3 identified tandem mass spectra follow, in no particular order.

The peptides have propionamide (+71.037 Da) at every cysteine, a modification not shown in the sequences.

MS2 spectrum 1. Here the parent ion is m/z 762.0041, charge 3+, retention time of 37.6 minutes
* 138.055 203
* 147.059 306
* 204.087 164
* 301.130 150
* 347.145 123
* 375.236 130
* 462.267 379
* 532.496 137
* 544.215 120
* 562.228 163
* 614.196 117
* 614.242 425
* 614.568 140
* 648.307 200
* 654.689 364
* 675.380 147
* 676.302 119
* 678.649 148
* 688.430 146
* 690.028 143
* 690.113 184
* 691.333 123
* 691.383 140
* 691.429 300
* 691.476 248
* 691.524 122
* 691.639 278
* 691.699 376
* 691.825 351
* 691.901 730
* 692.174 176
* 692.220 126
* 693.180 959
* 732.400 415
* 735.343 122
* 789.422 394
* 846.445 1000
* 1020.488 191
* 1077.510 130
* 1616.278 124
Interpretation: HYSSSRSGGGGGGGGCGGGGGVSSLR with an M+3 precursor
Probability correct: 90%
Other contenders: none
Calculated monoisotopic mass: 2280.0050 Da
Source protein: Keratin, type I cytoskeletal 10 (KRT10, P13645)
Fragment ions:
846.445: y10
732.400: y8
789.422: y9
462.267: y4
1020.488: y11
562.228: b5
301.130: b2
675.380: y7
1077.510: y12
375.236: y3
544.215: b5-H2O

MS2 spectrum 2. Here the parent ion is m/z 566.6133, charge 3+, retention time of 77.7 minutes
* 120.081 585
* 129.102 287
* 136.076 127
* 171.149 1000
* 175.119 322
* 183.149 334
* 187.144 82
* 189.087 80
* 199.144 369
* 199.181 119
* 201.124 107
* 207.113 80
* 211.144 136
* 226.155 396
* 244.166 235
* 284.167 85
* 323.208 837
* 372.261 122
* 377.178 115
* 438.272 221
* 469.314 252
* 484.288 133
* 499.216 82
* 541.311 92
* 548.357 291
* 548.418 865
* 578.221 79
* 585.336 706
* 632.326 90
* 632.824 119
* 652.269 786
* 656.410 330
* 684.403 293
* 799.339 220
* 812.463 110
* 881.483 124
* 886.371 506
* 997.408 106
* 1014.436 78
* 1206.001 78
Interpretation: RLDVTVQSFGW(diox)SDR
Probability correct: 90%
Other contenders: none
Calculated monoisotopic mass: 1696.8169 Da
Fragment ions:
652.269: y5
585.336: b5
120.081: F immonium
886.371: y7
656.410: a6
175.119: y1
684.403: b6
799.339: y6
484.288: b4
881.483: b8-H2O
377.178: y3
812.463: b7
997.408: y8-NH3
284.167: b5-H2O^2
578.221: y4-NH3
1014.436: y8

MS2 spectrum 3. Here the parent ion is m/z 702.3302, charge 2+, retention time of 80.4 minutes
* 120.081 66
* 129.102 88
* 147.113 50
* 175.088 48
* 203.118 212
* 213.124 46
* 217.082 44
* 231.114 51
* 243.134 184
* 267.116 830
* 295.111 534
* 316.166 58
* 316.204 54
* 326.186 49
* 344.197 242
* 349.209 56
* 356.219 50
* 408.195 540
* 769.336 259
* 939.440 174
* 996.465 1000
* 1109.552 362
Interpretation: M(ox)FIGGLSW(diox)DTTK
Probability correct: 85%
Other contenders: other, 15%
Calculated monoisotopic mass: 1402.6439 Da
Source protein: Heterogeneous nuclear ribonucleoprotein D0 (HNRNPD, Q14103)
Fragment ions:
996.465: y9
267.116: a2
408.195: b3
295.111: b2
1109.552: y10
769.336: y6
344.197: b3-CH4SO
939.440: y8
129.102: y1-H2O
120.081: F immonium
349.209: y3
231.114: b2-CH4SO
147.113: y1
217.082: int(DT)

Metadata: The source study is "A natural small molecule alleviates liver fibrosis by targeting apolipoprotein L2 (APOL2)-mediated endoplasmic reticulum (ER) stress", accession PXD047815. The sample was sourced from Homo sapiens. Protease: trypsin. Fragmentation was carried out by HCD, with Q Exactive as the instrument.